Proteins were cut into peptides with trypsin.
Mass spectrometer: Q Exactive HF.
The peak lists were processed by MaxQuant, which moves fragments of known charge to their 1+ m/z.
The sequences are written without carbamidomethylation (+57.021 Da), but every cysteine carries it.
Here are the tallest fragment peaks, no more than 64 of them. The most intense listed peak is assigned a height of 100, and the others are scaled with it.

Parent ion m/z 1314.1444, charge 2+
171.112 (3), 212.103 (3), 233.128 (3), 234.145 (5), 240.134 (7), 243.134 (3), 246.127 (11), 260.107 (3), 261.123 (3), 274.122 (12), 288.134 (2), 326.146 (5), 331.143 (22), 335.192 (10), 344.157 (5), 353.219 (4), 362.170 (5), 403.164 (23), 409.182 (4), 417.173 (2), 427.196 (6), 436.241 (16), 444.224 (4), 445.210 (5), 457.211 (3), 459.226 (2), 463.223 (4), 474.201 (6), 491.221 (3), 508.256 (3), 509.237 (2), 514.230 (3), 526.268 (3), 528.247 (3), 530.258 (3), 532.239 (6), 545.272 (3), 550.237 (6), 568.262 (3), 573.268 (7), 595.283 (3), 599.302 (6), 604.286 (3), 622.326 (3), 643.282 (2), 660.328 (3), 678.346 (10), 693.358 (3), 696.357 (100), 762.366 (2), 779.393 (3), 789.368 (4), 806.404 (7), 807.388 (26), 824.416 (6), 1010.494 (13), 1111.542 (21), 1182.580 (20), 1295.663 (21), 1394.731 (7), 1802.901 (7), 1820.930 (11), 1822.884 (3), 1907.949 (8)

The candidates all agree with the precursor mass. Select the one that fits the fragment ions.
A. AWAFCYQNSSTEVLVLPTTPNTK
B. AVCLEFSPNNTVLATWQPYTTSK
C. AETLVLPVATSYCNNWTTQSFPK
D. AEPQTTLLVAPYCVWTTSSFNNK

The answer is AVCLEFSPNNTVLATWQPYTTSK, option B. Matched b and y ions per candidate: 0 for A, 17 for B, 0 for C and 0 for D.

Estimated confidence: 0.99
Assigned peaks: 171.112 (b(2)) | 212.103 (internal PN) | 233.128 (internal PY-CO) | 234.145 (y(2)) | 243.134 (internal LE) | 246.127 (internal CL-CO) | 260.107 (internal VC) | 261.123 (internal PY) | 274.122 (internal CL) | 288.134 (internal TW) | 326.146 (internal PNN) | 331.143 (b(3)) | 335.192 (y(3)) | 344.157 (internal PYT-H2O) | 362.170 (internal PYT) | 403.164 (internal CLE) | 427.196 (internal PNNT) | 436.241 (y(4)) | 444.224 (b(4)) | 545.272 (a(5)) | 550.237 (internal CLEF) | 573.268 (b(5)) | 599.302 (y(5)) | 678.346 (y(6)-H2O) | 696.357 (y(6)) | 806.404 (y(7)-H2O) | 807.388 (y(7)-NH3) | 824.416 (y(7)) | 1010.494 (y(8)) | 1111.542 (y(9)) | 1182.580 (y(10)) | 1295.663 (y(11)) | 1394.731 (y(12)) | 1802.901 (y(16)-H2O) | 1820.930 (y(16)) | 1907.949 (y(17))